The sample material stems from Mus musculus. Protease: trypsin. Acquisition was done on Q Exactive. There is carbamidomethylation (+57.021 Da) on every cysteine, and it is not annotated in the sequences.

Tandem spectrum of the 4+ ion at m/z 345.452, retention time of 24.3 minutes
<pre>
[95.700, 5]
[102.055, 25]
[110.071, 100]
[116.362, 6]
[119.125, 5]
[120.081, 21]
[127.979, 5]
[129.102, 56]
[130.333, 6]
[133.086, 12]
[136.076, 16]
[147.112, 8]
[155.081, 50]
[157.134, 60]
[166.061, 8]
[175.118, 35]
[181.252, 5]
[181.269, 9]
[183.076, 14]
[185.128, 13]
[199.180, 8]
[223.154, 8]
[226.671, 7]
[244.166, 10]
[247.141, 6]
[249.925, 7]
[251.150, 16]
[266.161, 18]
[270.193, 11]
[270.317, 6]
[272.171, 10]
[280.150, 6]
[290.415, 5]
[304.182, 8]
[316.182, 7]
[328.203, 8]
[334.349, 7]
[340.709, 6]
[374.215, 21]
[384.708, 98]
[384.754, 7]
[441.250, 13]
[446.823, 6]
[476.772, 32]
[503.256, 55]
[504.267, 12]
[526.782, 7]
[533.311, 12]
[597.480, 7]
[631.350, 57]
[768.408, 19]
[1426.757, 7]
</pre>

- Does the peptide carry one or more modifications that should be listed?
  None to report.

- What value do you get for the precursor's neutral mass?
  Computed: 1377.779 Da. Method: (m/z − 1.00728) × 4.

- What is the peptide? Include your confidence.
  * EAILAIHKEAQR - 0.99

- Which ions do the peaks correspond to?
  immonium H at 110.071, y6++ at 384.708, internal AI-CO at 157.134, y5 at 631.350, y4 at 503.256, y1 at 175.118, y8++ at 476.772, a1 at 102.055, y3 at 374.215, y6 at 768.408, internal HK at 266.161, internal IH at 251.150, b2-H2O at 183.076, internal AI at 185.128, y7++ at 441.250, y9++ at 533.311, internal IH-CO at 223.154, y5++ at 316.182